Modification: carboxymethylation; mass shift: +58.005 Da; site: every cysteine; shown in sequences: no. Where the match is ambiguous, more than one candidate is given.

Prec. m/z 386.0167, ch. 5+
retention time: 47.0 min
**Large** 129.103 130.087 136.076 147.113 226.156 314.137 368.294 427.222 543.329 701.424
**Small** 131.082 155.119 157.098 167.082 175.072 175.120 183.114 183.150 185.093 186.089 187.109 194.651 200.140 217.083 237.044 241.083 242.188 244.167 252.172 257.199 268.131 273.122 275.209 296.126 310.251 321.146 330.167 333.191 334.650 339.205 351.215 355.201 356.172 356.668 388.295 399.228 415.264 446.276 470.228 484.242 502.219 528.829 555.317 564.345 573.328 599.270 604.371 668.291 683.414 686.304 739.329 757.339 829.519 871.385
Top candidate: LPKEEDSANLKPSELKK (0.99)
Precursor error: +0.1 ppm; Matched intensity: 63%; Cleavages seen: 8 of 16; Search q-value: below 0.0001; Protein match: CD2-associated protein (CD2AP, Q9Y5K6); Position in protein: 521-537; Taxon: Homo sapiens; Neutral mass: 1925.047 Da; Residues the ladder does not order: L1-S7, N9-L10, S13-E14
Peak assignments: y1-H2O 129.103, y1-NH3 130.087, y1 147.113, a2 183.150, y3++ 194.651, y2-H2O 257.199, internal SAN 273.122, y2 275.209, internal PSE-H2O 296.126, internal PSE 314.137, internal SEL 330.167, y6++ 351.215, internal PKE 355.201, y3 388.295, y7++ 415.264, internal PSEL 427.222, internal PKEE 484.242, internal KEED 502.219, y9++ 528.829, internal PSELK 555.317, y10++ 564.345, internal PKEED 599.270, y5 604.371, y6-H2O 683.414, internal PKEEDS 686.304, y6 701.424, y7 829.519

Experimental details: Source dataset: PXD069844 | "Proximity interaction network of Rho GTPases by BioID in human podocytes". In terms of species, the sample is from Homo sapiens. Conditions of this sample: material: immortalized podocytes, streptavidin pulldown; treatment: BioID bait Cdc42; genotype: wild type. Proteins were cut into peptides with trypsin. What were the spectra measured on? Orbitrap Fusion.